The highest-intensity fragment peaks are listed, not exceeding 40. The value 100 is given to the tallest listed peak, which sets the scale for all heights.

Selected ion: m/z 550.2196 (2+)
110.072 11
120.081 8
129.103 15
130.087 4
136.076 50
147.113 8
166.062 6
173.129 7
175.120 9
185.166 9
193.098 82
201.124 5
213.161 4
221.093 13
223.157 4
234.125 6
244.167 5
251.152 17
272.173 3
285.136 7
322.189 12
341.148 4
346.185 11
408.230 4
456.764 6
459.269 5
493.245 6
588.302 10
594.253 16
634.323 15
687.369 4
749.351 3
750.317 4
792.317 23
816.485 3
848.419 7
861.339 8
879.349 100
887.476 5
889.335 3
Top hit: GYSC[+57.0215]PEC[+57.0215]AR [90%]
PTMs: carbamidomethylation on C4 and carbamidomethylation on C7
Formula: C43H66N14O16S2
Monoisotopic mass: 1098.4223 Da
Mass error: +2.2 ppm
Matched intensity: 54%
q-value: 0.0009
Source protein: Zinc finger protein 580 (ZNF580, A0A6J2F5C0)
Location: 157-165
Species: Zalophus californianus
Stretches of unproven order: G1-Y2, C4-A8
Matched peaks:
mz,ion
175.120,y1
792.317,y6
879.349,y7
221.093,b2
861.339,y7-H2O
193.098,a2
136.076,immonium Y

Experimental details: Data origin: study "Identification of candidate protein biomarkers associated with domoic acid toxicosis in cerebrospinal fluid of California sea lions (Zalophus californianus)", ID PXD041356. The specimen is from Zalophus californianus. The protease used was trypsin. Which instrument? Orbitrap Fusion Lumos.